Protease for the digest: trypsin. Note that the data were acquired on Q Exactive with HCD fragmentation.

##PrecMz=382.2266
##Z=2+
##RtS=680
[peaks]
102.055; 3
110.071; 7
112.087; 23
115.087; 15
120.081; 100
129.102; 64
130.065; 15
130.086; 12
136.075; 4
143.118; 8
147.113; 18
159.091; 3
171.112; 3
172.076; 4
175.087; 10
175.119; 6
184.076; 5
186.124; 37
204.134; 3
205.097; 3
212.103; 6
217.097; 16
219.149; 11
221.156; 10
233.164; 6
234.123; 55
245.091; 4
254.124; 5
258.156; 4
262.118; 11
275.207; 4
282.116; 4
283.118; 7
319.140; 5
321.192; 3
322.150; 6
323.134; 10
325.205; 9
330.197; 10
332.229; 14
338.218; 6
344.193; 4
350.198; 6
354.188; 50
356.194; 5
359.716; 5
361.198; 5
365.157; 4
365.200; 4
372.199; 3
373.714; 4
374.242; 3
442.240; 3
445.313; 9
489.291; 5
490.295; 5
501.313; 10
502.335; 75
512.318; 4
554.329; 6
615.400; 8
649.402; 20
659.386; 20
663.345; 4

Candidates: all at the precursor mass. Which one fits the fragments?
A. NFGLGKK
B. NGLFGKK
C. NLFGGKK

Selected: A, NFGLGKK. Totals of matched b and y ions: 9 for A, 5 for B and 5 for C.

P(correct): 99%
Fragment annotation: 147.11 [y_1]; 275.21 [y_2]; 332.23 [y_3]; 445.31 [y_4]; 502.34 [y_5]; 649.40 [y_6]; 325.21 [y_6^2]; 262.12 [b_2]; 319.14 [b_3]; 129.10 [y_1-H2O]; 130.09 [y_1-NH3]; 245.09 [b_2-NH3]; 234.12 [a_2]; 373.71 [precursor-NH3^2]; 143.12 [int. GL-CO]; 171.11 [int. GL]; 186.12 [int. GK]; 205.10 [int. FG]; 120.08 [immonium F]